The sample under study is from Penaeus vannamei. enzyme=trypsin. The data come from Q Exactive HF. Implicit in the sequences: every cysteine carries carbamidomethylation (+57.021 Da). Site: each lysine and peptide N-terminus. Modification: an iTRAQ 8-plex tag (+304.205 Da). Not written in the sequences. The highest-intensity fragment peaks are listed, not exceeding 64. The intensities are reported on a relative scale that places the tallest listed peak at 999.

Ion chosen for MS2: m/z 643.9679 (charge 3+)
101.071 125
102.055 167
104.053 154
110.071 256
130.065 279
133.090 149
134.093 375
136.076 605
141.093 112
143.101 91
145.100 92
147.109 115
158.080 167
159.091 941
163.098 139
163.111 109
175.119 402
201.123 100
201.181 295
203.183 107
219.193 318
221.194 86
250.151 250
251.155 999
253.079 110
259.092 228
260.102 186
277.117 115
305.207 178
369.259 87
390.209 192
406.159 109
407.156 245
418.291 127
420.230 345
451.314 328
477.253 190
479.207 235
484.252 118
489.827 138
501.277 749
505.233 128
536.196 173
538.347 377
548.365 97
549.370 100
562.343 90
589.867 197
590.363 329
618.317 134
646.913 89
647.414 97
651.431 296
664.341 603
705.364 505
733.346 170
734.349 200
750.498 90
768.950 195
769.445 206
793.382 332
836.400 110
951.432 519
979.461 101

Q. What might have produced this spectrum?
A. DGLDMDWEYPTQR
Probability correct: 0.99
Also possible: none

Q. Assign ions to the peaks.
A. y1 (175.119) | y4 (501.277) | y5 (664.341) | y6 (793.382) | y7 (979.461) | b2 (477.253) | b4 (705.364) | b5 (836.400) | b6 (951.432) | y4-NH3 (484.252) | a3 (562.343) | imm Q (101.071) | imm E (102.055) | imm M (104.053) | imm Y (136.076) | imm W (159.091)

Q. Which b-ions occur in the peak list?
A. b2, b4, b5 and b6.

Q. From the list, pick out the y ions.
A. y1, y4, y5, y6 and y7.

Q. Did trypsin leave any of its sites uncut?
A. Zero missed sites.

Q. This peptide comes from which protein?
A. Chitinase (C7M84_014271, A0A423STZ3), residues 169 to 181 (shared; other genes: 7).